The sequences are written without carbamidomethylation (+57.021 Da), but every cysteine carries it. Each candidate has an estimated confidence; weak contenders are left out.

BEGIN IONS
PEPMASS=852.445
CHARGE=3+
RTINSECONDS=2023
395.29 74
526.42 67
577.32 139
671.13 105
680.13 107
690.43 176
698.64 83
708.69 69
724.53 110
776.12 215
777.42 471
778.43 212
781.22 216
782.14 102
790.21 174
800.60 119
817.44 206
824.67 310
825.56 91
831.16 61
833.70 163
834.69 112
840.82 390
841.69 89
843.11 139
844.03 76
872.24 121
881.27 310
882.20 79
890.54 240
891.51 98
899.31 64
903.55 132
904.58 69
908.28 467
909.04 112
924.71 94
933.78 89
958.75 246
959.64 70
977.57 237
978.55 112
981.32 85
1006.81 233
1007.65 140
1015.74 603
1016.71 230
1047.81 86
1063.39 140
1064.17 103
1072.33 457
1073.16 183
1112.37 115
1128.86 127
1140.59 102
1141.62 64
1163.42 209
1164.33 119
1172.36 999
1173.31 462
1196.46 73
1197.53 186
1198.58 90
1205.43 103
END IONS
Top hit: VLSILNTPAHNPTGYSISLDEWK, 99%
Share of listed intensity explained: 59%
Bond coverage: 17 of 22
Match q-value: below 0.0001
Measured neutral mass: 2554.313 Da
Marked peaks: 395.29: b4-H2O+, 526.42: b5+, 577.32: y4+, 671.13: b13-H2O++, 680.13: b13++, 690.43: y5+, 698.64: y12++, 708.69: b14++, 724.53: b7-NH3+, 777.42: y6+, 778.43: y6+ isotope, 790.21: b15++, 833.70: b16++, 881.27: b17-H2O++, 890.54: y7+, 891.51: y7+ isotope, 908.28: y16++, 924.71: b18-H2O++, 933.78: b18++, 958.75: y17++, 977.57: y8+, 978.55: y8+ isotope, 1015.74: y18++, 1047.81: b20++, 1072.33: y19++, 1112.37: b21++, 1128.86: y20++, 1140.59: y9+, 1141.62: y9+ isotope, 1172.36: y21++, 1197.53: y10+, 1198.58: y10+ isotope, 1205.43: b22++

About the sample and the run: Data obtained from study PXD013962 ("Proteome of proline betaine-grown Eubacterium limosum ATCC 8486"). Organism of origin: Eubacterium limosum. Sample details: strain: ATCC 8486; material: cells; medium: defined medium with 50 mM proline betaine; treatment: growth substrate proline betaine. Enzyme used for proteolysis: trypsin. Mass spectrometer: Orbitrap Fusion. Fragment tolerance: 0.5 m/z.